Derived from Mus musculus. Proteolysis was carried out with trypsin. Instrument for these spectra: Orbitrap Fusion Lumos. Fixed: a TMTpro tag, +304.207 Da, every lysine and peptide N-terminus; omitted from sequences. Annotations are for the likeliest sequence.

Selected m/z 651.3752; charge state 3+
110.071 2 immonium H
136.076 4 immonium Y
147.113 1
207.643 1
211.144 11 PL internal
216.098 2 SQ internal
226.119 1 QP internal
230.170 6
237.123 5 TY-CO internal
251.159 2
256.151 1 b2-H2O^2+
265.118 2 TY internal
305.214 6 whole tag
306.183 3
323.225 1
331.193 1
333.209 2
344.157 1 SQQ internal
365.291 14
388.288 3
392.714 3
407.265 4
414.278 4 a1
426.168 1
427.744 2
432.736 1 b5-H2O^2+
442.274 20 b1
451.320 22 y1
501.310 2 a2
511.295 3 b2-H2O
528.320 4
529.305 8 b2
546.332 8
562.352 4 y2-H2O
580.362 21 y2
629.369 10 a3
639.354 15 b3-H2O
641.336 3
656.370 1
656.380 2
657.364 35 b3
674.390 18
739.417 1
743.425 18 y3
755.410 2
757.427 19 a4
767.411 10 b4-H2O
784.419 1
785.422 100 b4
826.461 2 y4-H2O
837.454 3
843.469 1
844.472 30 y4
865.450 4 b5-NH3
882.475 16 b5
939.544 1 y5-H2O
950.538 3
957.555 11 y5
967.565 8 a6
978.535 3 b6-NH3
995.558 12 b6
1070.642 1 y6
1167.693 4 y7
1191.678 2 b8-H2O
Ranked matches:
* HSQQPLITYEK	99%
Modifications: only the fixed ones
Elemental formula: C76[13C]14H144N18[15N]4O25
Monoisotopic mass: 1951.1024 Da
Precursor error: +0.7 ppm
Intensity explained: 82%
From protein: Ferric-chelate reductase 1 (FRRS1, Q8K385)
Neutral mass: 1951.104 Da